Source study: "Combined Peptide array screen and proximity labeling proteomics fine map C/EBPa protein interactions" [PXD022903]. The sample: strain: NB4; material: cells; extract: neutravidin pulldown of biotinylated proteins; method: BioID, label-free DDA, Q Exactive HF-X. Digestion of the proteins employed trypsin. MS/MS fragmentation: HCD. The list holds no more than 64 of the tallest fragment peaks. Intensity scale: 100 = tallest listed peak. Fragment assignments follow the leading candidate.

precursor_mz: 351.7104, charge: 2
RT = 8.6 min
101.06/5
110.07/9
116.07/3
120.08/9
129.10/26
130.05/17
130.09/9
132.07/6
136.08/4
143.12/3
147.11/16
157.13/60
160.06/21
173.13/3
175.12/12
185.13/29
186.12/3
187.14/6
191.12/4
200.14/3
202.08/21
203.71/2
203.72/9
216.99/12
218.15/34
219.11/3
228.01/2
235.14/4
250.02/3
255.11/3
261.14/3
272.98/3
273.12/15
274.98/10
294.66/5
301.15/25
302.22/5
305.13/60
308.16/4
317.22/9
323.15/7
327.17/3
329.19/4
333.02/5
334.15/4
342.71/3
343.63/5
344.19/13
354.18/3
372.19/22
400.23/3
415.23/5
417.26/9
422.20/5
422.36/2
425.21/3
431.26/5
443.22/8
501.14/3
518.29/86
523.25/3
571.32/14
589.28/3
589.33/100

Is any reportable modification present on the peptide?
No modification to report.

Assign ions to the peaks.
{"y1 +K": 147.11, "y2 +A": 218.15, "y3 +V": 317.22, "y4 +N": 431.26, "y5 +S": 518.29, "y6 +A": 589.33, "b2 +LA": 185.13, "y1-H2O": 129.10, "y1-NH3": 130.09, "y2-H2O": 200.14, "y6-H2O": 571.32, "a2": 157.13, "precursor-H2O^2": 342.71, "int SN": 202.08, "int ASN-H2O": 255.11, "int ASN": 273.12, "int SNV": 301.15, "int ASNV": 372.19}

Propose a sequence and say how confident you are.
{"LASNVAK": 0.99}

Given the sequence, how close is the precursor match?
The theoretical m/z is 351.7109, which gives an error of -1.3 ppm.

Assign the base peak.
The ion at m/z 589.33 is y6, corresponding to the last 6 residues (ASNVAK), charge 1+.

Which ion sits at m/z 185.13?
The peak at m/z 185.13 is assigned to b2, which represents the first 2 residues (LA), charge 1+.

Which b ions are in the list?
b2.